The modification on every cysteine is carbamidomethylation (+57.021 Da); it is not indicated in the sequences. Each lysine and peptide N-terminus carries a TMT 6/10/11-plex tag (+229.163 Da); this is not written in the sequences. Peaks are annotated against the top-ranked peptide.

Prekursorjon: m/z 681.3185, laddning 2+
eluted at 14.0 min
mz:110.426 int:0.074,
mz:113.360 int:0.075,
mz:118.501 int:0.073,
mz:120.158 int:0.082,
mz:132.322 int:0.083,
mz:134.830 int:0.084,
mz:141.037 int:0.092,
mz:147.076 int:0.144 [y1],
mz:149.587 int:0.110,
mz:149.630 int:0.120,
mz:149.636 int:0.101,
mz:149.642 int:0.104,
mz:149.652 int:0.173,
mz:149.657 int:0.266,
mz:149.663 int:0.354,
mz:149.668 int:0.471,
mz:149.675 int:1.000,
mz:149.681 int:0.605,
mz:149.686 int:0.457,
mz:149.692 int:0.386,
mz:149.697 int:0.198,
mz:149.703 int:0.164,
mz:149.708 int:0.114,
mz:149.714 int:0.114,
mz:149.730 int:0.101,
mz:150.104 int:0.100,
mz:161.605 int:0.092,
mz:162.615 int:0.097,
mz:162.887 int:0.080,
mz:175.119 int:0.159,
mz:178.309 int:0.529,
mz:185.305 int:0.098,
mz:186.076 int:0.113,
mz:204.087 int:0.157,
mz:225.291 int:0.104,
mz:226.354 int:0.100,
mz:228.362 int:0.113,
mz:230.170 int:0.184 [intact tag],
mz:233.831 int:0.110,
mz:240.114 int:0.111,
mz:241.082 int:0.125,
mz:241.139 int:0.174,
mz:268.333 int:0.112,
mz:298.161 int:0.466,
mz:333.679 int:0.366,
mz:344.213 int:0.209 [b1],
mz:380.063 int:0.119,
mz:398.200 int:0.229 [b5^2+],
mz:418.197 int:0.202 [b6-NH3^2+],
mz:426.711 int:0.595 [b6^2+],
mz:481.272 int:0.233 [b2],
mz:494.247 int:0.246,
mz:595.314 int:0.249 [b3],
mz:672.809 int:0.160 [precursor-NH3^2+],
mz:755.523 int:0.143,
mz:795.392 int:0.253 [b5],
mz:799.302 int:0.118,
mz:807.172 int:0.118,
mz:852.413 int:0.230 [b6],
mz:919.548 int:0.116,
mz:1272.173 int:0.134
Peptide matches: {"NHNAEGYAEQ": "99%"}
Modified residues: only the fixed ones | Calculated mass: 1360.6210 Da | Explained intensity: 22% | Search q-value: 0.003 | Observed mass: 1360.622 Da | Termini: one end was not made by the enzyme

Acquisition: Species sampled: Mus musculus. Sample details: material: jejunal tissue. The peptides result from digestion with trypsin. MS/MS on Orbitrap Fusion Lumos, fragmentation by HCD.